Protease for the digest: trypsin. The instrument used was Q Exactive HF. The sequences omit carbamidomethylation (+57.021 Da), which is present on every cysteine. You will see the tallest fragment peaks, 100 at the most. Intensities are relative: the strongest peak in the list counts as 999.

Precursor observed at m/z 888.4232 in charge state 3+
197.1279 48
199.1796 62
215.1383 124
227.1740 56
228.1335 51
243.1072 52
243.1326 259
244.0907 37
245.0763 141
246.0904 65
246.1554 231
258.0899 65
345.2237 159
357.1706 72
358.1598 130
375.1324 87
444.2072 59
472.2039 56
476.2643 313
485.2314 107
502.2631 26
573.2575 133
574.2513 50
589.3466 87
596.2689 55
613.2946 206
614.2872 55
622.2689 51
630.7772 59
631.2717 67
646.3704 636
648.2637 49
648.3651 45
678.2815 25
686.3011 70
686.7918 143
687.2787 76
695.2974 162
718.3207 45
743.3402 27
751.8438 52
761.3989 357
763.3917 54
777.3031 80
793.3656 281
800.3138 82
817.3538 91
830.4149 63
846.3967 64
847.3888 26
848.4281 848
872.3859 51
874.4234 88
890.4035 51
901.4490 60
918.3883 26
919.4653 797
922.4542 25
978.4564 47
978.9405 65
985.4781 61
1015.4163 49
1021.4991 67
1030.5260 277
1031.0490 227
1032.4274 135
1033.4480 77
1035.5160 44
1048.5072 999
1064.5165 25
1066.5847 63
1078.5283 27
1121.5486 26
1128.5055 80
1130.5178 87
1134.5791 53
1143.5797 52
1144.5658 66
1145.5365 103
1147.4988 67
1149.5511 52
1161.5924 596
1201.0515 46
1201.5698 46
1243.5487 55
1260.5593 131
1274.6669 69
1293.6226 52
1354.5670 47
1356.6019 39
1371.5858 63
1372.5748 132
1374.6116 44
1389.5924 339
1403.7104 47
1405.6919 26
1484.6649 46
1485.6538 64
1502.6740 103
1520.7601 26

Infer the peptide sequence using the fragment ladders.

The uncharged mass of the precursor at m/z 888.4232 (3+) is 2662.248 Da.

In the y series, reading runs from the C-terminus and begins at water plus a proton (19.018):
y2 246.1554: +227.1376 = possibly A + R, or L/I + N, or Q + V
y3 345.2237: +99.0683 = V
y4 476.2643: +131.0406 = M
y5 589.3466: +113.0823 = L/I
y6 646.3704: +57.0238 = G
y7 761.3989: +115.0285 = D
y8 848.4281: +87.0292 = S
y9 919.4653: +71.0372 = A
y10 1048.5072: +129.0419 = E
y11 1161.5924: +113.0852 = L/I
y12 1274.6669: +113.0745 = L/I
y13 1403.7104: +129.0435 = E
Difference between MH+ and the last y ion: 1259.54 = an unresolved gap

b-ion series, N-terminus onward, starting at 1.007 (a proton):
b2 243.1326: +242.1253 = possibly E + L/I, or K + N
b3 357.1706: +114.0380 = N
b4 485.2314: +128.0608 = Q
b5 613.2946: +128.0632 = Q
b7 817.3538: +204.0592 = possibly G + M(+15.99)
b8 918.3883: +101.0345 = T
b9 1032.4274: +114.0391 = N
b? 1389.5924: +357.1650 = an unresolved gap
b? 1502.6740: +113.0816 = L/I

From b 1032.4274, y 1403.7104 and the neutral mass: 228.12 = possibly D + L/I, or E + V

The steps fix {242.1253}NQQ{204.0592}TN{228.12}ELLEASDGLMV{227.1376}, where a mass stands for residues that they leave open. Leu and Ile weigh the same, so both are written L.

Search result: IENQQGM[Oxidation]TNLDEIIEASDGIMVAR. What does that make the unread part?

242.1253: IE, 242.127 by calculation
204.0592: GM[Oxidation], 204.057 by calculation
228.12: LD, 228.111 by calculation
227.1376: AR, 227.138 by calculation
Total: 2662.258 Da calculated, 2662.248 Da from the precursor.

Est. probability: 99%
Ion assignments:
| m/z | ion |
|---|---|
| 1048.5072 | y10 |
| 848.4281 | y8 |
| 919.4653 | y9 |
| 646.3704 | y6 |
| 1161.5924 | y11 |
| 761.3989 | y7 |
| 1389.5924 | b12 |
| 476.2643 | y4 |
| 243.1326 | b2 |
| 246.1554 | y2 |
| 613.2946 | b5 |
| 345.2237 | y3 |
| 245.0763 | int(DE) |
| 1032.4274 | b9 |
| 1372.5748 | b12-NH3 |
| 1260.5593 | b11 |
| 358.1598 | int(LDE) |
| 215.1383 | a2 |
| 485.2314 | b4 |
| 1145.5365 | b10 |
| 1502.6740 | b13 |
| 817.3538 | b7 |
| 589.3466 | y5 |
| 800.3138 | b7-NH3 |
| 1128.5055 | b10-NH3 |
| 357.1706 | b3 |
| 1274.6669 | y12 |
| 1144.5658 | y11-NH3 |
| 1485.6538 | b13-NH3 |
| 1371.5858 | b12-H2O |
| 830.4149 | y8-H2O |
| 199.1796 | int(II-CO) |
| 901.4490 | y9-H2O |
| 444.2072 | int(TNLD) |
| 472.2039 | int(NLDE) |
| 227.1740 | int(II) |
| 596.2689 | b5-NH3 |
| 243.1072 | int(NQ) |
| 1143.5797 | y11-H2O |
| 890.4035 | a8 |
| 228.1335 | int(NL) |
| 1015.4163 | b9-NH3 |
| 1403.7104 | y13 |
| 1484.6649 | b13-H2O |
| 244.0907 | int(EN) |
| 918.3883 | b8 |